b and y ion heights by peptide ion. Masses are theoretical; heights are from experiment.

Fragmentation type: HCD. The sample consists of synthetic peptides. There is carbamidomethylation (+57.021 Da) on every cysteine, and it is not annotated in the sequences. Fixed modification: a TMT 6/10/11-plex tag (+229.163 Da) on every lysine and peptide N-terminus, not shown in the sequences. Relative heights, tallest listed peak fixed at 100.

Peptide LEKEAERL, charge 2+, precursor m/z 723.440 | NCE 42
288.20 68 y2+
343.25 62 b1+
417.25 9 y3+
472.30 76 b2+
479.80 35 b4++
487.80 9 y6++
488.28 100 y4+
515.32 27 b5++
579.84 41 b6++
617.33 22 y5+
657.89 41 b7++
958.60 29 b4+
974.58 43 y6+
1103.63 27 y7+

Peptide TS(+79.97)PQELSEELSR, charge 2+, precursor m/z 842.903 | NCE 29
175.12 21 y1+
262.15 6 y2+
331.22 21 b1+
375.24 18 y3+
498.22 41 b2+
504.28 17 y4+
594.30 1 y10++
633.32 3 y5+
720.35 9 y6+
723.33 6 b4+
833.44 23 y7+
852.37 12 b5+
962.48 7 y8+
965.45 7 b6+
1181.53 3 b8+
1187.59 100 y10+
1310.57 5 b9+
1354.59 2 y11+

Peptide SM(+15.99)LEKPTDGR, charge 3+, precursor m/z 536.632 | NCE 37
175.12 6 y1+
232.14 100 y2+
317.20 5 b1+
347.17 2 y3+
451.77 8 y6++
464.24 2 b2+
516.29 4 y7++
532.31 12 b5++
545.27 9 y5+
572.83 4 y8++
631.36 1 b7++
688.88 20 b8++
706.36 2 b4+
717.39 3 b9++

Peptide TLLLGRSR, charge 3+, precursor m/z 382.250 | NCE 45
175.12 30 y1+
238.14 2 y4++
262.15 16 y2+
294.68 4 y5++
331.22 100 b1+
351.22 6 y6++
407.77 4 y7++
444.30 54 b2+
475.27 5 y4+
557.39 9 b3+
588.36 5 y5+
701.44 3 y6+
814.53 1 y7+

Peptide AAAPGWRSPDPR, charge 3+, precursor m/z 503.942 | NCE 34
175.12 8 y1+
272.17 77 y2+
301.21 2 b1+
372.24 2 b2+
443.28 4 b3+
470.27 4 b7++
513.79 2 b8++
597.36 1 b5+
619.83 100 b10++

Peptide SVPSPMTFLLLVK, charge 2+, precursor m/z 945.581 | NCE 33
317.20 77 b1+
376.28 51 y1+
416.27 100 b2+
475.34 34 y2+
588.43 28 y3+
600.36 24 b4+
701.51 23 y4+
737.95 2 y11++
814.60 11 y5+
828.45 9 b6+
929.50 7 b7+
961.66 5 y6+
1062.71 3 y7+
1076.56 9 b8+
1189.65 9 b9+
1290.81 11 y9+
1302.73 12 b10+
1474.89 30 y11+
1514.89 3 b12+

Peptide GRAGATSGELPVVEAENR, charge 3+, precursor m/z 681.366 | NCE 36
175.12 10 y1+
222.15 2 b2++
289.16 22 y2+
321.70 1 b5++
372.22 2 b6++
415.74 3 b7++
418.20 3 y3+
444.25 6 b8++
457.24 15 y8++
489.24 20 y4+
508.77 100 b9++
513.78 1 y9++
565.31 50 b10++
613.84 18 b11++
618.28 19 y5+
663.37 25 b12++
712.91 9 b13++
717.35 40 y6+
777.43 12 b14++
812.95 3 b15++
816.42 20 y7+
877.47 5 b16++
887.49 3 b8+
913.47 81 y8+
934.49 3 b17++
1016.53 36 b9+
1026.56 7 y9+
1129.62 15 b10+
1155.60 1 y10+
1212.62 2 y11+
1299.65 2 y12+
1325.74 2 b12+